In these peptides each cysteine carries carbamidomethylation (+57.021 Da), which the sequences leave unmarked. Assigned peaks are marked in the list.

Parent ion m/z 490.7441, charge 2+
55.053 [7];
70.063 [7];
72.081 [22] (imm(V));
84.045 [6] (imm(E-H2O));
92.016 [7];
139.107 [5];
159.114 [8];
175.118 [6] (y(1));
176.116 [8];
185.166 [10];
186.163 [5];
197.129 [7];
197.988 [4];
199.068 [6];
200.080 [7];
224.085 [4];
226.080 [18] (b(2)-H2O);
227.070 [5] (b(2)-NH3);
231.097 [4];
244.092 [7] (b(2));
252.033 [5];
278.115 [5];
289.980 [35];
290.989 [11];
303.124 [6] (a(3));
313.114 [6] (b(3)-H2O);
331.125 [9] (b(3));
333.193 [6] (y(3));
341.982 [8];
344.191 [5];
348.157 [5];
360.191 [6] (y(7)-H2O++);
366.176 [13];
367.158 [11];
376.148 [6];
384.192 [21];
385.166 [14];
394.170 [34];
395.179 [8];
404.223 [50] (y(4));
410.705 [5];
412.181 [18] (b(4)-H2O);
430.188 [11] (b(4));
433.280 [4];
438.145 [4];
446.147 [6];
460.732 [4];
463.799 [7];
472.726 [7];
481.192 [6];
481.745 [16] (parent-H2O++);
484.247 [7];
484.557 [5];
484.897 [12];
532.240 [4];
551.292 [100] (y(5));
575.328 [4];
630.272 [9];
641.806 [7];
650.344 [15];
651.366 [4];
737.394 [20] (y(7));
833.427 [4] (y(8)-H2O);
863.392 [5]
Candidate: ENSVFASAR
Est. probability: 99%
Could also be: n/a
Modified residues: none; Monoisotopic mass: 979.4723 Da; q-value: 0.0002

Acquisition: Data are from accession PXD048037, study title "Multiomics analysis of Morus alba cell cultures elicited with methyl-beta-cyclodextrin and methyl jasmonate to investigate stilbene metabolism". Taxonomy: Morus alba. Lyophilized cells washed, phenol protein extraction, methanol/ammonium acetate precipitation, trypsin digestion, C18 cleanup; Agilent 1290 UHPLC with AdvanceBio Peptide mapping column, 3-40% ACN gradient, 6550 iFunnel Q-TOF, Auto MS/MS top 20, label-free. The sample: material: suspension culture cells; extract: total protein, phenol extraction, tryptic digest; treatment: control (unelicited); time: 24 h. The proteins underwent trypsin digestion. Data were collected with CID fragmentation on 6550 iFunnel Q-TOF LC/MS.